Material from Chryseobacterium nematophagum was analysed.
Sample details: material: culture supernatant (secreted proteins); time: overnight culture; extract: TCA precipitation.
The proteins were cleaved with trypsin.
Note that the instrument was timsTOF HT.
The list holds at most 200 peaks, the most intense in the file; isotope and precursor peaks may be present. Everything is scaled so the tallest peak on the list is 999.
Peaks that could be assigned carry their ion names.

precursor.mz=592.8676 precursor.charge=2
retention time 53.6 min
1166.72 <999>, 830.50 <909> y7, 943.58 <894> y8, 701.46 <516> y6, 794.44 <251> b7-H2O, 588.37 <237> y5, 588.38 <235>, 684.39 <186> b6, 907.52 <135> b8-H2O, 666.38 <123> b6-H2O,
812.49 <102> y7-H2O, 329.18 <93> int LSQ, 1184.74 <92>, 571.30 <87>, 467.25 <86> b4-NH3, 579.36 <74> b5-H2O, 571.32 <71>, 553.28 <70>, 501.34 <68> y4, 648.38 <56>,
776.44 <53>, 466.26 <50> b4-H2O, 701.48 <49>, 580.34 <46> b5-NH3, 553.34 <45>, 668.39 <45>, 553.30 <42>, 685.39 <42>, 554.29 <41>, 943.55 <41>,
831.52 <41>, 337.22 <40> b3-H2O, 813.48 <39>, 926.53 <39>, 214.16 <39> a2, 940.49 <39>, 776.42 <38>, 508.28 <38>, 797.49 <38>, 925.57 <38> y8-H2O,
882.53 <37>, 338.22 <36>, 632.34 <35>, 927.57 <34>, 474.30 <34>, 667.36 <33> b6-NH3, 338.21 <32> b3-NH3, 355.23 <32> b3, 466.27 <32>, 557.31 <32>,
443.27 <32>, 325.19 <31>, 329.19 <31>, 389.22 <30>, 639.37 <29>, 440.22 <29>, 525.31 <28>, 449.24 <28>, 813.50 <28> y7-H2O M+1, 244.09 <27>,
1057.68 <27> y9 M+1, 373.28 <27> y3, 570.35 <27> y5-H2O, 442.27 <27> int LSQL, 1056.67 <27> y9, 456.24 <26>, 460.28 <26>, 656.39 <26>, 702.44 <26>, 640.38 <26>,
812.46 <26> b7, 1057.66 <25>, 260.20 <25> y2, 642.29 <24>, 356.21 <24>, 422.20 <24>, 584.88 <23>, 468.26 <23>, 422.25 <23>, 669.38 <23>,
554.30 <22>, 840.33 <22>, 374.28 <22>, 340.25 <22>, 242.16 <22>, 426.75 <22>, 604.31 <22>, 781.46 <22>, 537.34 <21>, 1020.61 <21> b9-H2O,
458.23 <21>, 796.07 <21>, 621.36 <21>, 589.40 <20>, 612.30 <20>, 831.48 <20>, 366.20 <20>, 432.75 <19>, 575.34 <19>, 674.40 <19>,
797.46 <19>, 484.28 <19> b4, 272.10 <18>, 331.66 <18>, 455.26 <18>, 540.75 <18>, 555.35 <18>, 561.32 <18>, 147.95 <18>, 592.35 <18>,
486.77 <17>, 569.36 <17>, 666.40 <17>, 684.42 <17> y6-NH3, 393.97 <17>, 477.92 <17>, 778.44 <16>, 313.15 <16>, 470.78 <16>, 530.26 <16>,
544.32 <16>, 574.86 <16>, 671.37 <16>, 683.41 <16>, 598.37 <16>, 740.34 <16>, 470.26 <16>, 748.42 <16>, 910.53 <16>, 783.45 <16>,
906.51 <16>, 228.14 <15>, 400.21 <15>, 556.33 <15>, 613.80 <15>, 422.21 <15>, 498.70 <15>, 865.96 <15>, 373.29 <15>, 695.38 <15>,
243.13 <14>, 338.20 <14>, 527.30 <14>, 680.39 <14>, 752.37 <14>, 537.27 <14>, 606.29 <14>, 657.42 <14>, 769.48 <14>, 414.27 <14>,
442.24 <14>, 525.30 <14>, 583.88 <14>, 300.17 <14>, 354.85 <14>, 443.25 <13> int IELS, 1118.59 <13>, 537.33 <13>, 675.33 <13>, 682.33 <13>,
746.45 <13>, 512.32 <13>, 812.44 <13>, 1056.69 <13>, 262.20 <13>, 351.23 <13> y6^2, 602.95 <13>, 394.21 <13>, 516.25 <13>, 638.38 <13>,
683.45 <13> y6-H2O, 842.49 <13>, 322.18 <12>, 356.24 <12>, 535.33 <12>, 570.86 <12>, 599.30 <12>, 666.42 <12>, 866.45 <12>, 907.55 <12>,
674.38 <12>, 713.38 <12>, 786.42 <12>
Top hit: QIIELSQLLK, confident, 99%
Modified residues: none | Calculated monoisotopic mass: 1183.7176 Da | Mass error: +2.5 ppm | Backbone bonds with an ion: 8 of 9 | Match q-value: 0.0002 | Protein match: Alanine--tRNA ligase (alaS, A0A3M7TJX7)